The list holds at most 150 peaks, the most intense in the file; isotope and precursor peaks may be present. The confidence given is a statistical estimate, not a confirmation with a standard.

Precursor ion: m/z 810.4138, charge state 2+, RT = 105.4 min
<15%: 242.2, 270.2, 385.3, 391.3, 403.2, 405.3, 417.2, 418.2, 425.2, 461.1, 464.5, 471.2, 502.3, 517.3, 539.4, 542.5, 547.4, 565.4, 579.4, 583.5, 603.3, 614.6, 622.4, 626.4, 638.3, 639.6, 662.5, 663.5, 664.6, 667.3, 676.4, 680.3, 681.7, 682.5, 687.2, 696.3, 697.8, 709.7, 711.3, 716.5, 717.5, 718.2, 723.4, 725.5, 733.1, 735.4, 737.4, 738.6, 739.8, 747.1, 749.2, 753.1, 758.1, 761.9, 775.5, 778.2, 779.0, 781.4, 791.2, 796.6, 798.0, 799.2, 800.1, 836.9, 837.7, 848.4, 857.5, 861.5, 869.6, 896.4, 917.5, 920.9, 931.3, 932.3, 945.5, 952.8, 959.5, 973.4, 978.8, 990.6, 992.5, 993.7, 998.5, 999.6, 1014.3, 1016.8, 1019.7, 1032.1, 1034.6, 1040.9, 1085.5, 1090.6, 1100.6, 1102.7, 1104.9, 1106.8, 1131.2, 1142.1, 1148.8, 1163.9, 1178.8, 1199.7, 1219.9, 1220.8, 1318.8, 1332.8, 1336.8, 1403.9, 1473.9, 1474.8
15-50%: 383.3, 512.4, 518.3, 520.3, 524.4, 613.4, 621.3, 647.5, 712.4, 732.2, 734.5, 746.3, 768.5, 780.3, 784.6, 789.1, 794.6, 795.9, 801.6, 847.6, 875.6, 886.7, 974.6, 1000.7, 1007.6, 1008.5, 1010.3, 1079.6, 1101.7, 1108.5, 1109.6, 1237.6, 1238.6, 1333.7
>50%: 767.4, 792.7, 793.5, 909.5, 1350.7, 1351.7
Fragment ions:
m/z 242.2: a2
m/z 270.2: b2
m/z 383.3: b3
m/z 405.3: y3
m/z 502.3: y4-H2O
m/z 512.4: b4
m/z 520.3: y4
m/z 603.3: y5-H2O
m/z 613.4: b5
m/z 614.6: b5 iso1
m/z 621.3: y5
m/z 622.4: y5 iso1
m/z 734.5: y6
m/z 735.4: y6 iso1
m/z 801.6: prec-H2O++
m/z 847.6: y7
m/z 848.4: y7 iso1
m/z 999.6: b8
m/z 1007.6: y8
m/z 1090.6: y9-H2O
m/z 1100.6: b9
m/z 1108.5: y9
m/z 1237.6: y10
m/z 1238.6: y10 iso1
m/z 1333.7: y11-NH3
m/z 1350.7: y11
m/z 1351.7: y11 iso1
Possible peptides:
#1 [+57.0215]-VIIETC[+57.0215]LLTDEEK [0.90]
Mods: carbamidomethylation on the N-terminus and carbamidomethylation on C6
Elemental formula: C69H118N16O26S
Mass error: +0.4 ppm
Share of listed intensity explained: 26%
Protein: Deoxyribose-phosphate aldolase (deoC, P39121)
Order taken from the database: V1-I2, E11-K13

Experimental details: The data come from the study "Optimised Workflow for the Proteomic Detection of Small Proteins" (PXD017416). The sample was sourced from Bacillus subtilis subsp. subtilis str. 168. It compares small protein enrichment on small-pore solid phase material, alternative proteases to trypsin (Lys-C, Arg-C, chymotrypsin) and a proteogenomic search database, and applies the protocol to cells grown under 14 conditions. Experimental condition: strain: 168 trp+; material: cells; extract: Lys-C digest; method: LTQ Orbitrap Elite, CID. Cleavage enzyme: trypsin. MS2 fragmentation method: CID. The fragment scans are low resolution (about ±0.5 m/z).